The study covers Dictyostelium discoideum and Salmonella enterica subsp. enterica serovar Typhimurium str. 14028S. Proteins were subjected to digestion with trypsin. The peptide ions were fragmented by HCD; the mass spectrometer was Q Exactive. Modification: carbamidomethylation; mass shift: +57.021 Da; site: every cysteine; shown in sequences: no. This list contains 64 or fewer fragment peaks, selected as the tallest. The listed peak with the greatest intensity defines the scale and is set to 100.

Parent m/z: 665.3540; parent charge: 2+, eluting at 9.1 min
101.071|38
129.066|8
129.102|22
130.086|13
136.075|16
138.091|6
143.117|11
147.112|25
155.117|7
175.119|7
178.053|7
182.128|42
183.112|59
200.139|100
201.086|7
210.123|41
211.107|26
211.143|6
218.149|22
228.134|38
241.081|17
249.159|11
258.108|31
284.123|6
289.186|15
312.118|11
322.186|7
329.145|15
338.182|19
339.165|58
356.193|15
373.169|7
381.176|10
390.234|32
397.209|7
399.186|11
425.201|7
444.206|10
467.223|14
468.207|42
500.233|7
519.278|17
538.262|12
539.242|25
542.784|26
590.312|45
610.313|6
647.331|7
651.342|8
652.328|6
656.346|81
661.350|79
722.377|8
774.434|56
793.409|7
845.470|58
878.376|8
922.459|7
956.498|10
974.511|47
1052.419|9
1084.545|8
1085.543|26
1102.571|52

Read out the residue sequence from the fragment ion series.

The precursor appears at m/z 665.3540 with charge 2+; its neutral mass is 1328.693 Da.

From the C-terminus, the y series, with water plus one proton (19.018) as its origin:
y1 147.112: +128.094 = K
y2 218.149: +71.037 = A
y3 289.186: +71.037 = A
y4 390.234: +101.048 = T
y5 519.278: +129.044 = E
y6 590.312: +71.034 = A
y7 661.350: +71.038 = A
y8 774.434: +113.084 = L/I
y9 845.470: +71.036 = A
y10 974.511: +129.041 = E
y11 1102.571: +128.060 = Q
Delta (MH+ - last y): 227.13 = a gap that could be A + R, or L/I + N, or Q + V

b series read N-terminus first; origin at a proton (1.007):
b2 228.134: +227.127 = a gap that could be A + R, or L/I + N, or Q + V
b3 356.193: +128.059 = Q

Together the steps give [227.127]QEALAAETAAK, with each open stretch written as its mass. Any L could be I.

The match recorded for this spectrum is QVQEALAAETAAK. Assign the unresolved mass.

227.127: QV, 227.127 by calculation
Total: 1328.694 Da calculated, 1328.693 Da from the precursor.

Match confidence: confident
Annotated peaks:
ion	m/z
a2	200.139
p-H2O 2+	656.346
y7	661.350
b3-NH3	339.165
y9	845.470
y8	774.434
y11	1102.571
y10	974.511
y6	590.312
b4-NH3	468.207
b2-H2O	210.123
b2	228.134
a1	101.071
y4	390.234
internal QE	258.108
y11-H2O 2+	542.784
b2-NH3	211.107
y11-NH3	1085.543
y1	147.112
b5-NH3	539.242
y2	218.149
y1-H2O	129.102
b3-H2O	338.182
y5	519.278
internal QEA	329.145
y3	289.186
b3	356.193
b4-H2O	467.223
y1-NH3	130.086
b5-H2O	538.262
y10-H2O	956.498
b6-H2O	651.342
b7-H2O	722.377
b9-H2O	922.459
internal AAET	373.169
internal EA	201.086
b6-NH3	652.328